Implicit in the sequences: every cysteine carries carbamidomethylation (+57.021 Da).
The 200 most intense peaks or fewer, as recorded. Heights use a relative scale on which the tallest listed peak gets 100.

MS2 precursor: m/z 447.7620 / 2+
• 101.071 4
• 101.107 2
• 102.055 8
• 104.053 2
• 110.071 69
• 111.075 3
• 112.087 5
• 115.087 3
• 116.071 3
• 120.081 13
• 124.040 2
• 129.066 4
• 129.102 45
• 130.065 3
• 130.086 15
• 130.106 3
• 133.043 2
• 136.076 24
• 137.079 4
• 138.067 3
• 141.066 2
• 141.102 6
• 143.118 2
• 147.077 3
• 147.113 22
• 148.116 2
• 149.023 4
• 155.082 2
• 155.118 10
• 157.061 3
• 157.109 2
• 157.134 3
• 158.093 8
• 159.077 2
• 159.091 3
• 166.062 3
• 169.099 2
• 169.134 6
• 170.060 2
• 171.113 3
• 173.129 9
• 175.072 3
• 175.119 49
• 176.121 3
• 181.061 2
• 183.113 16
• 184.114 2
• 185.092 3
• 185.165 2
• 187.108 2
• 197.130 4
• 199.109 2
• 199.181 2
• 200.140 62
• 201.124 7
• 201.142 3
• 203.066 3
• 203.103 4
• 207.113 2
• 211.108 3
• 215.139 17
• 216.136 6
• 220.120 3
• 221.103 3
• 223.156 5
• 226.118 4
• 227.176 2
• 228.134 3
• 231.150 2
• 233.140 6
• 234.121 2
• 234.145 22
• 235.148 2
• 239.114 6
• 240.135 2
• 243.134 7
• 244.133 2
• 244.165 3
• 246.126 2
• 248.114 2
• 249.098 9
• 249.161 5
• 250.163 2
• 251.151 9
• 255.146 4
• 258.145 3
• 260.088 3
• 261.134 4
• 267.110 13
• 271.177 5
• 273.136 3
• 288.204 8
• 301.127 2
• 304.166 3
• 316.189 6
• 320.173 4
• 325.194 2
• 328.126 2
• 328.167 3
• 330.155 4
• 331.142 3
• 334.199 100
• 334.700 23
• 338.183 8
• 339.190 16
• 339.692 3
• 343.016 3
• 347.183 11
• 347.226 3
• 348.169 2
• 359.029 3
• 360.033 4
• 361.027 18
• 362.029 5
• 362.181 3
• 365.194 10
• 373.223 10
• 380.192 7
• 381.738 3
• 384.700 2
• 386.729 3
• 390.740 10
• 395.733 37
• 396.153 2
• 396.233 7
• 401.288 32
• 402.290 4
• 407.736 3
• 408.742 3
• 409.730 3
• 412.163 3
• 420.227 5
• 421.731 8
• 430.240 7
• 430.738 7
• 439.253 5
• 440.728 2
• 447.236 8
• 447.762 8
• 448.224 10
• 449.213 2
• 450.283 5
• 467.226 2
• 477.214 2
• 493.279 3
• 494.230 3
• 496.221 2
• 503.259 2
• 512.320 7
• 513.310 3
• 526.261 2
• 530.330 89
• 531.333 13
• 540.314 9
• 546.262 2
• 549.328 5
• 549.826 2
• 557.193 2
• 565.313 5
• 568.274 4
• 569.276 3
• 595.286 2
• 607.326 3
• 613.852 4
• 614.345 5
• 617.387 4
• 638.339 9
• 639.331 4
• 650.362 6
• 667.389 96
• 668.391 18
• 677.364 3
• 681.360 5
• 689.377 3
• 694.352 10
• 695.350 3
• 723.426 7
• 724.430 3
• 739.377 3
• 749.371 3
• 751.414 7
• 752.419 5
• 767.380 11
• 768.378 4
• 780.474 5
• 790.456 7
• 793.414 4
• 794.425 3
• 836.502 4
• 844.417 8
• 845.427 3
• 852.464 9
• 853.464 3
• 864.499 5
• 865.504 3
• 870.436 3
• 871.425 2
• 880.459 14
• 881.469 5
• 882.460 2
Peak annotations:
175.119 y1 +R
288.204 y2 +L
401.288 y3 +L
530.330 y4 +E
667.389 y5 +H
334.199 y5^2
780.474 y6 +L
390.740 y6^2
228.134 b2 +NL
365.194 b3 +H
607.326 b5 +EL
304.166 b5^2
157.109 y1-H2O
158.093 y1-NH3
271.177 y2-NH3
512.320 y4-H2O
650.362 y5-NH3
325.194 y5-H2O^2
381.738 y6-H2O^2
211.108 b2-NH3
347.183 b3-H2O
348.169 b3-NH3
477.214 b4-NH3
200.140 a2
439.253 parent-NH3^2
447.762 parent^2
199.181 internal LL-CO
215.139 internal EL-CO
223.156 internal LH-CO
227.176 internal LL
239.114 internal HE-CO
243.134 internal EL
249.098 internal HE-H2O
251.151 internal LH
267.110 internal HE
362.181 internal LHE-H2O
380.192 internal LHE
493.279 internal LHEL
102.055 E immonium
110.071 H immonium
112.087 R-NH3 immonium
111.075 H immonium isotope
176.121 y1 isotope
201.142 a2 isotope
334.700 y5^2 isotope
402.290 y3 isotope
531.333 y4 isotope
668.391 y5 isotope
Assignment: NLHELLR
Estimated probability: 99%
Elemental formula: C39H67N13O11 | Calculated mass: 893.5083 Da | Share of listed intensity explained: 49% | Bonds covered: 6 of 6 | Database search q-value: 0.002 | Observed mass: 893.509 Da

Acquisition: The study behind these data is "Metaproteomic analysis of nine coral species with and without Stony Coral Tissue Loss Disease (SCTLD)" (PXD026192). The sample: organism: Meandrina meandrites; material: coral nubbin (tissue with skeleton). Proteins were cut into peptides with trypsin. Data acquired on Orbitrap Fusion Lumos.